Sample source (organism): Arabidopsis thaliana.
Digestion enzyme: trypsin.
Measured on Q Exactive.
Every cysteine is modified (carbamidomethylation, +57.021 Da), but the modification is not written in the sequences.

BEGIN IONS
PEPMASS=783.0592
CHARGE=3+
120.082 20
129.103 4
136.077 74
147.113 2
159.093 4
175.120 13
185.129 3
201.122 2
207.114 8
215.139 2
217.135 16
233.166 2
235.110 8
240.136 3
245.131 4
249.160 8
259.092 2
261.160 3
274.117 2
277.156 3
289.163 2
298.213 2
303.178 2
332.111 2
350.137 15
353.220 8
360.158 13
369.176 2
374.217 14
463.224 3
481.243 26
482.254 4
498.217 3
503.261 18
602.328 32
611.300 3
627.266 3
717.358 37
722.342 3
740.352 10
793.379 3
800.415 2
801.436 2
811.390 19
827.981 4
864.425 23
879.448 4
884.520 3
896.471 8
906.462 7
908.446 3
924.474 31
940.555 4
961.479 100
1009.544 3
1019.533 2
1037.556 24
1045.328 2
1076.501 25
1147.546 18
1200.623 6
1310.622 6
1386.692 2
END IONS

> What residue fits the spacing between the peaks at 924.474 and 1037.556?
Here the gap is 113.082, a match for leucine or isoleucine (L/I) with its residue mass of 113.084.

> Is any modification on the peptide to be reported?
Modified: yes (cyclisation to pyroglutamate on the N-terminus).

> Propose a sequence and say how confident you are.
[Gln->pyro-Glu]-QKEEELALLYADPFDVEAQR
Chance of being right: 0.99
Also possible: none

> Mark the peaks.
120.082 [F immonium], 136.077 [Y immonium], 175.120 [y1], 185.129 [int(LA)], 207.114 [int(YA-CO)], 217.135 [int(PF-CO)], 235.110 [int(YA)], 240.136 [b2], 245.131 [int(PF)], 249.160 [int(LY-CO)], 259.092 [int(EE)], 277.156 [int(LY)], 298.213 [int(LAL)], 303.178 [y2], 350.137 [int(YAD)], 360.158 [int(DPF)], 369.176 [b3], 374.217 [y3], 463.224 [int(LYAD)], 481.243 [y8 2+], 498.217 [b4], 503.261 [y4], 602.328 [y5], 627.266 [b5], 717.358 [y6], 722.342 [b6-H2O], 740.352 [b6], 793.379 [b7-H2O], 811.390 [b7], 864.425 [y7], 906.462 [b8-H2O], 924.474 [b8], 961.479 [y8], 1037.556 [b9], 1076.501 [y9], 1147.546 [y10], 1200.623 [b10], 1310.622 [y11], 1386.692 [b12]

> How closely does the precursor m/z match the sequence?
A theoretical m/z of 783.0533 puts the error at +7.6 ppm.

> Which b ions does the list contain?
b2, b3, b4, b5, b6, b7, b8, b9, b10 and b12.

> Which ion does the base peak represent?
The peak at m/z 961.479 comes from y8, that is, the last 8 residues (PFDVEAQR), charge 1+.

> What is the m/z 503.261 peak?
At m/z 503.261 the ion is y4, which denotes the last 4 residues (EAQR), charge 1+.